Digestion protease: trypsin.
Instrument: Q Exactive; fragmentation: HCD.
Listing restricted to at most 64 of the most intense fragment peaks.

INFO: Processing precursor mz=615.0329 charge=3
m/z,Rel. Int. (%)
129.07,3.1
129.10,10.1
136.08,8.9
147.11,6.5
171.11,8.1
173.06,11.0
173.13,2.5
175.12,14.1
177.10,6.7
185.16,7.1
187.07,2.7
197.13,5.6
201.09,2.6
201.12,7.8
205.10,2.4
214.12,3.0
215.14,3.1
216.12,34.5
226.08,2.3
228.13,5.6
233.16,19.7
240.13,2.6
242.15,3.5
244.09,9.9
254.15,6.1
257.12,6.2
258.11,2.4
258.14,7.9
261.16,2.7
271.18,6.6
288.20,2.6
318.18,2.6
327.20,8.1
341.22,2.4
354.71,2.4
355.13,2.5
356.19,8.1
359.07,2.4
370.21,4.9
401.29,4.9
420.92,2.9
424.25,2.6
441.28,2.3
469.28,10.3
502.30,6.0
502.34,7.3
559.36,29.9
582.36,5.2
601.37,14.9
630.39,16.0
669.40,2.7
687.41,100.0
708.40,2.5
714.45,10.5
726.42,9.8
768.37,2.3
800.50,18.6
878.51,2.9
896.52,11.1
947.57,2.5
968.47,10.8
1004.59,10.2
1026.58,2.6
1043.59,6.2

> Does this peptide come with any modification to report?
No modification to report.

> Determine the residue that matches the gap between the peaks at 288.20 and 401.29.
Difference 113.09, in line with leucine or isoleucine (L/I) (residue mass 113.08).

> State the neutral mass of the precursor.
It is 1842.077 Da, since (m/z − 1.00728) × 3 gives that value.

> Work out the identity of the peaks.
129.07: GA internal
171.11: b2
173.13: IS-CO internal
175.12: y1
177.10: GF-CO internal
197.13: TI-H2O internal
201.12: IS internal
205.10: GF internal
215.14: TI internal
228.13: QV internal
233.16: FL-CO internal
240.13: ISG-H2O internal
242.15: b3
257.12: GAQ internal
258.14: ISG internal
261.16: FL internal
271.18: y2-NH3
288.20: y2
318.18: IGF internal
341.22: QVI internal
356.19: GAQV internal
370.21: b4
401.29: y3
441.28: a5
469.28: b5
502.34: y4
559.36: y5
582.36: b6
630.39: y6
669.40: b7
687.41: y7
708.40: b8-H2O
726.42: b8
800.50: y8
878.51: b10-H2O
896.52: b10
947.57: y9
1004.59: y10
1043.59: b11

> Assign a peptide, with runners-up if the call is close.
LGAQVISGIGFLGAGTIIR, 99%

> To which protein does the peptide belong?
MgtC/SapB transporter (Cthe_1919, A3DGQ9, Acetivibrio thermocellus), residues 80 to 98.

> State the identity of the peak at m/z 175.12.
The ion y1 gives the peak at m/z 175.12; it corresponds to the last residue (R), charge 1+.

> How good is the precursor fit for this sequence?
The calculated m/z comes out at 615.0315, for an error of +2.3 ppm.

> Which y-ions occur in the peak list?
y1, y2, y3, y4, y5, y6, y7, y8, y9 and y10.